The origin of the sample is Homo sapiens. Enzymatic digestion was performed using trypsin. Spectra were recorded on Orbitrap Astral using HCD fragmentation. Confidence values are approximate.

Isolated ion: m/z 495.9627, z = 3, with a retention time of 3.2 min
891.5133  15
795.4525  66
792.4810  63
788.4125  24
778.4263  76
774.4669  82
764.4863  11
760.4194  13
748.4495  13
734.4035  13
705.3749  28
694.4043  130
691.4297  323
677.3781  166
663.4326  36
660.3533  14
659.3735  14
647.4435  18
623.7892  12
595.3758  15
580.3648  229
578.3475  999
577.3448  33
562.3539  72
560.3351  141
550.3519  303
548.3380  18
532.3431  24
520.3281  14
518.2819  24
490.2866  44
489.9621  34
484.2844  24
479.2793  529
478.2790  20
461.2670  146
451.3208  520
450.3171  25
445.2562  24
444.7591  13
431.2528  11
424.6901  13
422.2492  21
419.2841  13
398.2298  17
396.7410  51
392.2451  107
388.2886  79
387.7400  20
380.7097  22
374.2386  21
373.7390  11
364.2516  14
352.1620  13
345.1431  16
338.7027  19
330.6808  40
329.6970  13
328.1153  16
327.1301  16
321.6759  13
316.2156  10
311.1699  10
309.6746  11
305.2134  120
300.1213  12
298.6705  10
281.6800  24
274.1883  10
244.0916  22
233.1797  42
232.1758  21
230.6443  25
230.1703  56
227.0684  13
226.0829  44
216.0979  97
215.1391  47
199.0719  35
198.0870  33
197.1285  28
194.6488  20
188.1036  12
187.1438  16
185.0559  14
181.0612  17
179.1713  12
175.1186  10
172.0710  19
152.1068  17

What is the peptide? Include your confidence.
[+304.2071]-SSVLTNEK[+304.2071]
P(correct): 99%

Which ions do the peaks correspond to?
internal-LT-CO at 187.14, internal-TN-CO at 188.10, internal-LT-H2O at 197.13, internal-TN-H2O at 198.09, internal-LT at 215.14, internal-TN at 216.10, internal-NE-H2O at 226.08, internal-NE at 244.09, y2-H2O²⁺ at 281.68, whole tag at 305.21, internal-TNE-H2O at 327.13, y3-H2O²⁺ at 338.70, internal-TNE at 345.14, a1 at 364.25, b1 at 392.25, y4²⁺ at 398.23, y1 at 451.32, b2-H2O at 461.27, b2 at 479.28, precursor-H2O³⁺ at 489.96, precursor-NH3³⁺ at 490.29, a3 at 550.35, b3-H2O at 560.34, y2-H2O at 562.35, b3 at 578.35, y2 at 580.36, a4 at 663.43, y3-NH3 at 677.38, b4 at 691.43, y3 at 694.40, a5 at 764.49, b5-H2O at 774.47, y4-NH3 at 778.43, b5 at 792.48, y4 at 795.45, y5-NH3 at 891.51

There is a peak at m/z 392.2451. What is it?
mz=392.2451; ion=b1; description=the first residue (S), charge 1+

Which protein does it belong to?
Sorbin and SH3 domain-containing protein 1 (SORBS1, Q9BX66), residues 543 to 550.